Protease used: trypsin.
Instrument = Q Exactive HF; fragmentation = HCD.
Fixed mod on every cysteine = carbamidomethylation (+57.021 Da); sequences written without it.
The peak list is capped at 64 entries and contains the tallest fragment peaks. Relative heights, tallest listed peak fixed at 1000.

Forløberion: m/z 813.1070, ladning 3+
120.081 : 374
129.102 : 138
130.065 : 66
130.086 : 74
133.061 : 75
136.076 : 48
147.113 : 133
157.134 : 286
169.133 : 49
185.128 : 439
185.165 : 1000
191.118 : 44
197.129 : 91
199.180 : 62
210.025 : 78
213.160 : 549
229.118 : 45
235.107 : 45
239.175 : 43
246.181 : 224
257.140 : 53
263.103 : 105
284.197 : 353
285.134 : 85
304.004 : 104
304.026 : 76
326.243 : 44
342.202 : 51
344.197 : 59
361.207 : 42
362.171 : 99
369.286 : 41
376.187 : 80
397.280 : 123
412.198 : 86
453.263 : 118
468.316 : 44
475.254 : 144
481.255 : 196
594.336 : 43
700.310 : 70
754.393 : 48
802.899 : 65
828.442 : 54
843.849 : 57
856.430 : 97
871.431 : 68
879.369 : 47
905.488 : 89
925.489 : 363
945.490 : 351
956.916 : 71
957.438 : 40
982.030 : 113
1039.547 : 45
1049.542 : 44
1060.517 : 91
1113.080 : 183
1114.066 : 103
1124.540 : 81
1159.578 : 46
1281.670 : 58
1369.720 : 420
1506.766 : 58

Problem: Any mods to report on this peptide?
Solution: Nope.

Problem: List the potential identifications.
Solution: LVFDIPVFHPLVDPTSGELDVK
P(correct): 99%

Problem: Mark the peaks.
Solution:
120.081 Imm-F
129.102 y1-H2O
130.086 y1-NH3
147.113 y1
169.133 internal PV-CO
185.165 a2
197.129 internal PV
213.160 b2
229.118 internal DI
235.107 internal FD-CO
246.181 y2
257.140 internal FH-CO
263.103 internal FD
285.134 internal FH
344.197 internal PVF
361.207 y3
362.171 internal VFD
376.187 internal FDI
475.254 b4
481.255 internal PVFH
925.489 y17^2+
945.490 y9
982.030 y18^2+
1039.547 y19^2+
1060.517 y10
1113.080 y20^2+
1159.578 y11
1369.720 y13
1506.766 y14

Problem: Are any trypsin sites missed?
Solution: None present.

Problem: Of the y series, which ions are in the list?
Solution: y1, y2, y3, y9, y10, y11, y13, y14, y17, y18, y19 and y20.

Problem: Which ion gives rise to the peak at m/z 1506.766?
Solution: m/z 1506.766 is labelled y14, which refers to the last 14 residues (HPLVDPTSGELDVK), charge 1+.

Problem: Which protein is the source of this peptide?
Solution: AKT-interacting protein (AKTIP, Q9H8T0), residues 140 to 161.